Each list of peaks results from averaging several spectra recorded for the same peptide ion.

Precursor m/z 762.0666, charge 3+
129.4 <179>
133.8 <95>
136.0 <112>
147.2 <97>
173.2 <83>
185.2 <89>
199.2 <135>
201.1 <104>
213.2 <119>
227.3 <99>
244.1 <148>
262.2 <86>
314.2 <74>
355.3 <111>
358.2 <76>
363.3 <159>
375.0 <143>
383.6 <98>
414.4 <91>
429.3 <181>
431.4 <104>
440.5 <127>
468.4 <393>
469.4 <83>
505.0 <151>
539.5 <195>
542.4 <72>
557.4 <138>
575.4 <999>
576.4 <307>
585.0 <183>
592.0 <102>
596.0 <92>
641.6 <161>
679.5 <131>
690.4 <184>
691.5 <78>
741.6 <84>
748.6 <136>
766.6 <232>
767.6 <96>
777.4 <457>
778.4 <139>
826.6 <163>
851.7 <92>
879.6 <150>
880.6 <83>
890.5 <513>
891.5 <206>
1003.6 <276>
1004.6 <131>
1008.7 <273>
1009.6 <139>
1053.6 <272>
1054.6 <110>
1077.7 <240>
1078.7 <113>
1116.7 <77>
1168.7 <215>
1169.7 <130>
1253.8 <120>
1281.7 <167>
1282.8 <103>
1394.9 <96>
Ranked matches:
#1 RVVLPNSLEC[Carbamidomethyl]LLISDPDTDK (prob. 0.99)
Molecular formula: C98H166N26O34S; Calculated monoisotopic mass: 2283.1780 Da; Explained intensity: 66%; Cleavages seen: 15 of 19; Stretches of unproven order: R1-V3, P5-N6, P16-D17
Matched peaks:
129.4 <179> = n/a
133.8 <95> = n/a
136.0 <112> = n/a
147.2 <97> = y1
173.2 <83> = n/a
185.2 <89> = n/a
199.2 <135> = n/a
201.1 <104> = n/a
213.2 <119> = n/a
227.3 <99> = n/a
244.1 <148> = n/a
262.2 <86> = y2
314.2 <74> = n/a
355.3 <111> = b3
358.2 <76> = n/a
363.3 <159> = y3
375.0 <143> = n/a
383.6 <98> = n/a
414.4 <91> = n/a
429.3 <181> = n/a
431.4 <104> = n/a
440.5 <127> = b8++ or a4
468.4 <393> = b4
469.4 <83> = b4 M+1
505.0 <151> = b9++
539.5 <195> = n/a
542.4 <72> = n/a
557.4 <138> = y5-H2O
575.4 <999> = y5
576.4 <307> = y5 M+1
585.0 <183> = b10++
592.0 <102> = n/a
596.0 <92> = n/a
641.6 <161> = b11++
679.5 <131> = b6
690.4 <184> = y6
691.5 <78> = y6 M+1
741.6 <84> = n/a
748.6 <136> = b7-H2O
766.6 <232> = b7
767.6 <96> = b7 M+1
777.4 <457> = y7
778.4 <139> = y7 M+1
826.6 <163> = n/a
851.7 <92> = n/a
879.6 <150> = b8
880.6 <83> = b8 M+1
890.5 <513> = y8
891.5 <206> = y8 M+1
1003.6 <276> = y9
1004.6 <131> = y9 M+1
1008.7 <273> = b9
1009.6 <139> = b9 M+1
1053.6 <272> = n/a
1054.6 <110> = n/a
1077.7 <240> = n/a
1078.7 <113> = n/a
1116.7 <77> = y10
1168.7 <215> = b10
1169.7 <130> = b10 M+1
1253.8 <120> = n/a
1281.7 <167> = b11
1282.8 <103> = b11 M+1
1394.9 <96> = b12

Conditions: The sample was sourced from Zea mays. How were the ions fragmented? By HCD. Fragments were measured at unit resolution, so match them within 0.5 m/z.